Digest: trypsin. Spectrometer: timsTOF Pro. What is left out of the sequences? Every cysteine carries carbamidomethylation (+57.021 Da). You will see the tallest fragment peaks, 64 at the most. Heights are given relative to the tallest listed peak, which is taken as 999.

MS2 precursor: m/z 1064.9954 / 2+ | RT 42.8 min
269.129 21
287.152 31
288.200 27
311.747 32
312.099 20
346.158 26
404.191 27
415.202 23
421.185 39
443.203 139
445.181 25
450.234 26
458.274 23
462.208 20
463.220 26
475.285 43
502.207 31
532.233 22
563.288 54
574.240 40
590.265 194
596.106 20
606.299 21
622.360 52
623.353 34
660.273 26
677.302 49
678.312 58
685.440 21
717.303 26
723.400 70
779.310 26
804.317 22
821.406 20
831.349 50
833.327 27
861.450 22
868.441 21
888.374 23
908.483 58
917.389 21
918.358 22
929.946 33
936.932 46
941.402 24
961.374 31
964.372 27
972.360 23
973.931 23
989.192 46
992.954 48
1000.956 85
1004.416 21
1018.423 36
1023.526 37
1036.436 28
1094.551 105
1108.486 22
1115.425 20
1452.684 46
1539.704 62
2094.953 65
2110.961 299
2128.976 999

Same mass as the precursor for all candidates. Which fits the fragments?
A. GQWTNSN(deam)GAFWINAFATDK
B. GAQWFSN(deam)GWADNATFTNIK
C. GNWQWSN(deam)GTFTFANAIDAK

Candidate B. b and y ions matched: 1 for A, 13 for B and 0 for C.

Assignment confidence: 95%
Peak annotations: internal-WFS (421.185) | b4 (443.203) | y4 (475.285) | b5 (590.265) | y5 (622.360) | b6-17 (660.273) | b6 (677.302) | y6 (723.400) | b8-18 (831.349) | y8 (908.483) | y16^2+ (936.932) | y17^2+ (1000.956) | b9-17 (1018.423) | y9 (1023.526) | y10 (1094.551) | y13 (1452.684) | y14 (1539.704) | precursor (2128.976)